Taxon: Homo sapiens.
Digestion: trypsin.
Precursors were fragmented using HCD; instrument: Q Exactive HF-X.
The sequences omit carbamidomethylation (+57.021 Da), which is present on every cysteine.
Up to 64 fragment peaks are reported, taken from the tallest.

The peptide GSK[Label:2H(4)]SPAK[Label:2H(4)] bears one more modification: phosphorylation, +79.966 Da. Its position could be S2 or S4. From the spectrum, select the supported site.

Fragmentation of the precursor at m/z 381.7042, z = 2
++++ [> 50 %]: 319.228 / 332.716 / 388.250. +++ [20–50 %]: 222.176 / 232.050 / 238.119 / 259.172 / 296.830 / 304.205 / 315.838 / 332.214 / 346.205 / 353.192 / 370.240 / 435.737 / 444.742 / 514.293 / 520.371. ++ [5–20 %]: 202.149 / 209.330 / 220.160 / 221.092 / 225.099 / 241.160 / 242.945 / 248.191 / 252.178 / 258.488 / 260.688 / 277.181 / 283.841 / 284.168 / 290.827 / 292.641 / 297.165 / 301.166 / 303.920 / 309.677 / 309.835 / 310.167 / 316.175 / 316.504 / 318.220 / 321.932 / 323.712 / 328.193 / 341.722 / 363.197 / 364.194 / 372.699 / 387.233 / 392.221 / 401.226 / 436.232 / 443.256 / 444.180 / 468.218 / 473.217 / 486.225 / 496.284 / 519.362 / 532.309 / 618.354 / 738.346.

The modification is assigned to S4: GSK[Label:2H(4)]S[Phospho]PAK[Label:2H(4)]. There is a fit between b3 at 277.181, y5^2 at 309.677 and y4 at 486.225 and S4, and none between b3 at 277.181, y5^2 at 309.677 and y4 at 486.225 and S2.

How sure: almost certain, 99%
Ion assignments: 202.149 = int. SK[Label:2H(4)]-H2O | 220.160 = int. SK[Label:2H(4)] | 222.176 = y2 | 259.172 = b3-H2O | 260.688 = y5-H3PO4^2 | 277.181 = b3 | 301.166 = y5-NH3^2 | 304.205 = y6-H3PO4^2 | 309.677 = y5^2 | 319.228 = y3 | 332.716 = prec-H3PO4^2 | 346.205 = b4-H3PO4 | 353.192 = y6^2 | 372.699 = prec-H2O^2 | 388.250 = y4-H3PO4 | 443.256 = b5-H3PO4 | 444.180 = b4 | 468.218 = y4-H2O | 486.225 = y4 | 514.293 = b6-H3PO4 | 520.371 = y5-H3PO4 | 618.354 = y5